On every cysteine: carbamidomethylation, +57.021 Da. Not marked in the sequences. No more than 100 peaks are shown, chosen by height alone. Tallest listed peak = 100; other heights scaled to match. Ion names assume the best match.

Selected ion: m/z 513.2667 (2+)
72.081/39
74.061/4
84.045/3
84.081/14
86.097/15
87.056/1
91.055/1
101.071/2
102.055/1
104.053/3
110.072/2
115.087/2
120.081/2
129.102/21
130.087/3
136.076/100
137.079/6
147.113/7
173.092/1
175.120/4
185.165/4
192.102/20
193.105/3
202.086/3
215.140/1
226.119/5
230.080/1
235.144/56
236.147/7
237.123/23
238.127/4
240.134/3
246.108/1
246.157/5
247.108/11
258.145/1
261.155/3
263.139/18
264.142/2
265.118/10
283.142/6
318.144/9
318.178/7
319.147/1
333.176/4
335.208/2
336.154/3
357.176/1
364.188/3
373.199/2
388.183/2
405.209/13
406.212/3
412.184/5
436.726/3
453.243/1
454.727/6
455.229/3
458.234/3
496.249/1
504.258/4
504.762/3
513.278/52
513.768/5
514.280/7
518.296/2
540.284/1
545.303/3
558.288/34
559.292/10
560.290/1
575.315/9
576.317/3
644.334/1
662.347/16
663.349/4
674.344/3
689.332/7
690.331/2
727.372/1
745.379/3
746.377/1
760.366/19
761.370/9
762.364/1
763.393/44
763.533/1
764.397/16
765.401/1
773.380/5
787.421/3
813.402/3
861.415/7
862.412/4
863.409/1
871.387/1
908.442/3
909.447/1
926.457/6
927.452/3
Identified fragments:
72.081  imm(V)
74.061  imm(T)
84.081  imm(K-NH3)
86.097  imm(L/I)
87.056  imm(N)
129.102  y1-H2O
130.087  y1-NH3
136.076  imm(Y)
137.079  imm(Y) 13C
147.113  y1
235.144  a2
236.147  a2 13C
237.123  YT-CO internal
238.127  YT-CO internal 13C
240.134  SGI-H2O internal
246.108  TSG internal
247.108  YT-H2O internal
258.145  SGI internal
261.155  y2
263.139  b2
264.142  b2 13C
265.118  YT internal
318.178  y3
364.188  b3
373.199  y8-H2O^2+
388.183  y4-NH3
405.209  y4
406.212  y4 13C
454.727  y9-H2O^2+
455.229  y9-H2O^2+ 13C
504.258  p-H2O^2+
504.762  p-H2O^2+ 13C
518.296  y5
558.288  y6-NH3
559.292  y6-NH3 13C
560.290  y6-NH3 13C2
575.315  y6
576.317  y6 13C
644.334  y7-H2O
662.347  y7
663.349  y7 13C
745.379  y8-H2O
746.377  y8-H2O 13C
763.393  y8
764.397  y8 13C
765.401  y8 13C2
861.415  b9-H2O
862.412  b9-H2O 13C
863.409  b9-H2O 13C2
908.442  y9-H2O
909.447  y9-H2O 13C
926.457  y9
Best match: VYTSGISGNK (99%)
Formula: C44H72N12O16; Monoisotopic mass: 1024.5189 Da; Precursor error: -0.1 ppm; Bonds covered: 9 of 9; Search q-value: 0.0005

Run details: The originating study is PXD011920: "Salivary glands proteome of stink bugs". Recorded for this sample: material: salivary glands (mature females); extract: soluble protein, trypsin digest. The peptides result from digestion with trypsin. Instrument | Q Exactive Plus.